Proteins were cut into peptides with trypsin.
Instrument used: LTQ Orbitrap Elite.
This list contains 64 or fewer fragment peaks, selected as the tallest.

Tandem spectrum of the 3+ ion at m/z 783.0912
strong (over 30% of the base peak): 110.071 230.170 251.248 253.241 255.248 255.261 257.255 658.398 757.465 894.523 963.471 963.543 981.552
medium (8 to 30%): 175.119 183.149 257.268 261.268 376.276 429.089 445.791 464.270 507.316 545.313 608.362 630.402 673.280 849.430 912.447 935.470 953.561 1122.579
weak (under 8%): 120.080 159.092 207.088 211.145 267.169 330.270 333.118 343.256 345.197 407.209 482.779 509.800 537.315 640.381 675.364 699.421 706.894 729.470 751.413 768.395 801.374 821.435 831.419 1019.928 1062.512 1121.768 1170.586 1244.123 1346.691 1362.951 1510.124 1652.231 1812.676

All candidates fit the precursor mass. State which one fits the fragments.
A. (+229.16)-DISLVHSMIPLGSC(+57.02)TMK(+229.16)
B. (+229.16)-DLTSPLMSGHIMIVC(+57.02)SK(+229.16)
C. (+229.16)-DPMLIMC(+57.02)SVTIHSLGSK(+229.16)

The answer is A.

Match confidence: 99%
Fragment matches: imm H 110.07; internal-IP-CO 183.15; internal-IP 211.15; tag ion 230.17; b1 345.20; y1 376.28; y2 507.32; b3 545.31; y3 608.36; a4 630.40; b4-H2O 640.38; b4 658.40; a5 729.47; b5 757.47; y4 768.40; b6 894.52; y6 912.45; a7 953.56; b7-H2O 963.54; b7 981.55; y8 1122.58